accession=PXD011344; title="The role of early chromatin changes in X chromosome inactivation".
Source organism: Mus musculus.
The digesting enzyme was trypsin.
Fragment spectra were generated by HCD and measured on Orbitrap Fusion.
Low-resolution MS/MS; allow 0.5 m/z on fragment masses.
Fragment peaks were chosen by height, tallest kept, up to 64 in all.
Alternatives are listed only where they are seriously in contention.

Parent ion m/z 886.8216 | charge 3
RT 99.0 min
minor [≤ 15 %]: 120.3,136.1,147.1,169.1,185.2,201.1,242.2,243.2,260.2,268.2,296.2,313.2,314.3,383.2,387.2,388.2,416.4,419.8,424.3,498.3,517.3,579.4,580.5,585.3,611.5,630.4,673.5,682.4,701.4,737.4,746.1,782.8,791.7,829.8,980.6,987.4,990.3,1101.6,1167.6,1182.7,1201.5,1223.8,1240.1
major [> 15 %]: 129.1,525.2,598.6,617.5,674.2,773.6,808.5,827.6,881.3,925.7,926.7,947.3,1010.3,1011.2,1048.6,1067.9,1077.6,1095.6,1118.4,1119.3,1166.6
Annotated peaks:
mz,ion
925.7,y17^2
1010.3,y19^2
1118.4,y21^2
598.6,y11^2
1067.9,y20^2
1048.6,y10
525.2,b5 or y10^2
129.1,y1-H2O
808.5,b8
424.3,b4
242.2,y2-H2O
701.4,y7
120.3,immonium F
737.4,b7
746.1,y21^3
419.8,y8^2
296.2,b3
147.1,y1
268.2,a3
630.4,y6
260.2,y2
517.3,y5
416.4,y4
Candidates, best first: {"[Gln->pyro-Glu]-QALQTDPAAVKLEDFPIHAITGVLK": "99%"}
Mods: cyclisation to pyroglutamate on the N-terminus
Formula: C122H196N30O36
Calculated monoisotopic mass: 2657.4429 Da
Precursor mass error: +0.0 ppm
Backbone bonds with an ion: 15 of 24
Protein match: Unconventional myosin-IXb (Myo9b, Q9QY06)
Location: 1706-1730
Observed mass: 2657.443 Da